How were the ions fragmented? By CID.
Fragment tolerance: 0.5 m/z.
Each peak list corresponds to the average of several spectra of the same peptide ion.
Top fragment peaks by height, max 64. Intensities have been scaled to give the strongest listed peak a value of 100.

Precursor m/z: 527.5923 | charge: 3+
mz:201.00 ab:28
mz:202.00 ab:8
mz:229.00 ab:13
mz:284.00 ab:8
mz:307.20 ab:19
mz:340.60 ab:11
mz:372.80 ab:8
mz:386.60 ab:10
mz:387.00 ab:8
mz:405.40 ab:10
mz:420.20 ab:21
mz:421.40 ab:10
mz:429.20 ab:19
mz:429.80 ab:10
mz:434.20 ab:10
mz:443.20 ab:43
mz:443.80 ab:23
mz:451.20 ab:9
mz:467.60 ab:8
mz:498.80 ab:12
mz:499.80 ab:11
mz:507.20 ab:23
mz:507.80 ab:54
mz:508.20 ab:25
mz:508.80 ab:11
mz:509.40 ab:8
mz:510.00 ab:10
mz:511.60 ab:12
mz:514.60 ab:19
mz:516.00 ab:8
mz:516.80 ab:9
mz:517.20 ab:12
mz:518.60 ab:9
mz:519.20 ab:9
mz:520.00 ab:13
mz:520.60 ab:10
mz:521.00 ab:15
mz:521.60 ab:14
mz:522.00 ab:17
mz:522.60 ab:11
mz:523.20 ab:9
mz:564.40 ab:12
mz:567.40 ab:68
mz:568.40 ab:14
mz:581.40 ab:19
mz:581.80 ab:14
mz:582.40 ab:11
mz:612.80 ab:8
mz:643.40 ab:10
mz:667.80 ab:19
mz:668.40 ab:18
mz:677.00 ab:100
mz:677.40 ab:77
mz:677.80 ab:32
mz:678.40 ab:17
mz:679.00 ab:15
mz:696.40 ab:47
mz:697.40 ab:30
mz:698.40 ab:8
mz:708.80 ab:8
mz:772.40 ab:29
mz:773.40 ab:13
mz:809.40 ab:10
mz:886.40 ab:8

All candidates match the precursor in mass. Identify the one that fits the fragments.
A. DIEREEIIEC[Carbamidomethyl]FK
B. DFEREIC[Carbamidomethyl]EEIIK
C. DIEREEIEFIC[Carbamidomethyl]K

Candidate C.

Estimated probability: 99%
Peak labels: 677.00 -> y10++, 567.40 -> y4+, 507.80 -> b8++, 696.40 -> y5+, 443.20 -> b7++, 772.40 -> b6+, 420.20 -> y3+, 307.20 -> y2+, 581.40 -> b9++, 568.40 -> y4+ isotope, 773.40 -> b6+ isotope, 405.40 -> y6++, 809.40 -> y6+, 643.40 -> b5+, 708.80 -> b11-H2O++, 387.00 -> b6++